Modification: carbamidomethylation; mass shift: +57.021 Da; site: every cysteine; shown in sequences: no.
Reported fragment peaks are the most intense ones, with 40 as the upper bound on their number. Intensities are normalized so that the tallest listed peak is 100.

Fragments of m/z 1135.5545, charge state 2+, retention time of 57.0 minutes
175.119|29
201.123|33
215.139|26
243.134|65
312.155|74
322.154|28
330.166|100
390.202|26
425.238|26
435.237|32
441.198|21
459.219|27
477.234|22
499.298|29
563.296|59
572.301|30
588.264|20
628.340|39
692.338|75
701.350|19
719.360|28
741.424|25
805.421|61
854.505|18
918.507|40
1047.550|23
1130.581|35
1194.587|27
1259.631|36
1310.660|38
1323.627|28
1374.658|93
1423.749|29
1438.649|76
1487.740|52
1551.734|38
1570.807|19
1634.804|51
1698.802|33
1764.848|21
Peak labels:
m/z 175.119: y1
m/z 322.154: y2
m/z 435.237: y3
m/z 563.296: y4
m/z 692.338: y5
m/z 805.421: y6
m/z 918.507: y7
m/z 1047.550: y8
m/z 1194.587: y9
m/z 1323.627: y10
m/z 1438.649: y11
m/z 1551.734: y12
m/z 1698.802: y13
m/z 243.134: b2
m/z 330.166: b3
m/z 719.360: b6
m/z 499.298: y4-CH4SO
m/z 628.340: y5-CH4SO
m/z 741.424: y6-CH4SO
m/z 854.505: y7-CH4SO
m/z 1130.581: y9-CH4SO
m/z 1259.631: y10-CH4SO
m/z 1374.658: y11-CH4SO
m/z 1487.740: y12-CH4SO
m/z 1634.804: y13-CH4SO
m/z 312.155: b3-H2O
m/z 425.238: b4-H2O
m/z 701.350: b6-H2O
m/z 215.139: a2
m/z 201.123: internal-SL
m/z 390.202: internal-LEF
m/z 477.234: internal-SLEF
First choice: IESLEFLDEM[Oxidation]ELLEQLM[Oxidation]R
Match confidence: 0.99
Competing matches: none
Mods: oxidation on M10 and oxidation on M17
Chemical formula: C98H160N22O35S2
Calculated monoisotopic mass: 2269.0858 Da
Error: +3.8 ppm
Species: Homo sapiens

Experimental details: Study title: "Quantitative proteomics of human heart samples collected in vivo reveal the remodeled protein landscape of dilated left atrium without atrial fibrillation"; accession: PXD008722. Sampled organism(s): Homo sapiens. Experimental condition: material: right atrium biopsy; clinical group: mitral valve regurgitation; fraction: 1. Proteins were digested with trypsin. The mass spectrometer used was Q Exactive, with HCD as the fragmentation method.